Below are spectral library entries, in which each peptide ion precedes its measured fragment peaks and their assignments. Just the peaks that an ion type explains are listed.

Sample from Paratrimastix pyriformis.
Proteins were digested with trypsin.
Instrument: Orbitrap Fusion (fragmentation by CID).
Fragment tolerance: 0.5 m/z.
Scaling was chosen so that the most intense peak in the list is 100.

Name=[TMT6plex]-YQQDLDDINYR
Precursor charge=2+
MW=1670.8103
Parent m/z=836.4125
#Mass, intensity, ion
321.26, 3, y2-NH3
338.32, 4, y2
365.29, 5, a1
393.24, 10, b1
452.13, 4, y3
521.27, 9, b2
565.30, 100, y4
566.32, 5, y4 13C
621.40, 2, a3
649.37, 9, b3
663.21, 2, y5-NH3
680.30, 74, y5
764.42, 67, b4
765.56, 5, b4 13C
795.36, 4, y6
827.73, 31, prec-H2O++
877.61, 10, b5
908.60, 53, y7
992.62, 79, b6
1023.62, 10, y8
1107.55, 94, b7
1134.61, 3, y9-NH3
1151.63, 6, y9
1220.72, 12, b8
1261.78, 5, y10-H2O
1262.74, 6, y10-NH3
1279.72, 11, y10
1334.77, 11, b9
1498.06, 9, b10
$$$$
Certainty: almost certain

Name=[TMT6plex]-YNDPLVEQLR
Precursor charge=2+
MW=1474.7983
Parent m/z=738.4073
#Mass, intensity, ion
393.24, 3, b1
416.31, 5, y3
479.51, 2, a2
507.20, 3, b2
545.31, 2, y4
622.31, 89, b3
623.46, 5, b3 13C
691.36, 2, a4
729.70, 13, prec-H2O++
832.41, 6, b5
854.67, 100, y7
931.62, 7, b6
969.65, 3, y8
1060.65, 7, b7
1083.74, 4, y9
1188.73, 2, b8
1301.87, 2, b9
$$$$
Certainty: almost certain

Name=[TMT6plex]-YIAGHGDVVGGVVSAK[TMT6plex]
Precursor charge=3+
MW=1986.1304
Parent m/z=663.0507
#Mass, intensity, ion
376.28, 26, y1
377.27, 5, y1 13C
447.34, 28, y2
448.23, 8, y2 13C
472.53, 55, b7++
521.75, 48, b8++
534.36, 72, y3
535.41, 20, y3 13C
562.31, 7, b9-H2O++
571.54, 89, b9++
600.06, 38, b10++
628.60, 100, b11++
678.11, 94, b12++
727.28, 49, b13++
732.47, 16, y5
733.61, 5, y5 13C
771.21, 42, b14++
789.51, 14, y6
790.39, 7, y6 13C
797.83, 29, y15++ or b15-H2O++
806.64, 12, b15++
846.50, 37, y7
847.46, 20, y7 13C
945.62, 15, y8
946.66, 9, y8 13C
$$$$
Certainty: almost certain

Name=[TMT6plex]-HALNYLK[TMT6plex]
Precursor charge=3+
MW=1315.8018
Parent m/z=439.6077
#Mass, intensity, ion
136.10, 5, imm Y
245.17, 4, y2++
276.22, 6, b3++
326.90, 9, y3++
333.28, 58, b4++
376.30, 96, y1
377.27, 10, y1 13C
383.82, 12, y4++
414.74, 100, b5++
433.80, 45, prec-H2O+++
462.73, 14, b6-NH3++ or b6-H2O++
471.25, 29, b6++ or y2-H2O
489.36, 55, y2
490.36, 8, y2 13C
551.38, 21, b3
652.36, 16, y3
665.30, 13, b4
666.40, 3, b4 13C
766.47, 6, y4
828.51, 7, b5
$$$$
Certainty: almost certain